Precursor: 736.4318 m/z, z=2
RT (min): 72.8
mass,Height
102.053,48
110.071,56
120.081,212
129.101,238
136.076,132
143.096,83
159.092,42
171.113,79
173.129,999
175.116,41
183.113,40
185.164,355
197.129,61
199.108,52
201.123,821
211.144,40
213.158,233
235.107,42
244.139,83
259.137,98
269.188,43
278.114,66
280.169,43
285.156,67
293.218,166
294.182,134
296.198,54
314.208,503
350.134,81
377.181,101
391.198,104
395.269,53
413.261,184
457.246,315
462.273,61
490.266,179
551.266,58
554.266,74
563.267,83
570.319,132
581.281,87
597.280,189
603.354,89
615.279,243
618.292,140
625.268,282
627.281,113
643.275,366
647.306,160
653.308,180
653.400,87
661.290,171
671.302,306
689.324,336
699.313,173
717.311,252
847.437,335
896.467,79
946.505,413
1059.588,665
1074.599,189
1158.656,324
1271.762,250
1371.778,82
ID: TVLVLVNYIYFK 0.99
Error: +0.3 ppm; Backbone bonds with an ion: 7 of 11; Residues the ladder does not order: T1-V2, N7-I9, F11-K12
Peaks accounted for: 173.129 is a2 | 201.123 is b2 | 1059.588 is y8 | 314.208 is b3 | 946.505 is y7 | 847.437 is y6 | 1158.656 is y9 | 457.246 is y3 | 129.101 is y1-18 | 120.081 is imm(F) | 490.266 is LVNY internal | 294.182 is y2 | 136.076 is imm(Y) | 391.198 is NYI internal | 377.181 is VNY internal | 278.114 is NY internal | 296.198 is b3-18 | 395.269 is b4-18 | 183.113 is b2-18

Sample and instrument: The sample was digested using trypsin.